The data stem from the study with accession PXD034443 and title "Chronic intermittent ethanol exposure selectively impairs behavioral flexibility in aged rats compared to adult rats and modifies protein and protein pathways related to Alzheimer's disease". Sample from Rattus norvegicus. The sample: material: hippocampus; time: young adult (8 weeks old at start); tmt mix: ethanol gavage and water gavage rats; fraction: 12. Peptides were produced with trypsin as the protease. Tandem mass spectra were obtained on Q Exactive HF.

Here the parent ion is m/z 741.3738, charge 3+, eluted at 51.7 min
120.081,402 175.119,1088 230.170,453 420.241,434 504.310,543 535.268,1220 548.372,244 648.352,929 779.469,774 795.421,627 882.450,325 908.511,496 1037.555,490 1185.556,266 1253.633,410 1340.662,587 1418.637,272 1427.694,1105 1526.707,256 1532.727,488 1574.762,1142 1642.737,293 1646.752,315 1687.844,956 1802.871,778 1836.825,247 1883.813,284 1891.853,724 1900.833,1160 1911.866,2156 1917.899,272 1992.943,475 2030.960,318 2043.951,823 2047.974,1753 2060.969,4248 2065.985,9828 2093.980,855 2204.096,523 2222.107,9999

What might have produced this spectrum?
1. (tmtpro)-DDIFSSSEEEGK(tmtpro)DR (prob. 99%)

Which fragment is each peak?
immonium F (120.081), y1 (175.119), b1 (420.241), b2 (535.268), b3 (648.352), y4 (779.469), b4 (795.421), b5 (882.450), y5 (908.511), y6 (1037.555), b8 (1185.556), y8 (1253.633), y9 (1340.662), y10 (1427.694), y11 (1574.762), y12 (1687.844), y13 (1802.871), b13-NH3 (2030.960), precursor (2222.107)

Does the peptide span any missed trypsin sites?
1, located after K12.

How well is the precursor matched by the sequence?
The calculated m/z equals 741.3738; accordingly, the error equals 0.0 ppm.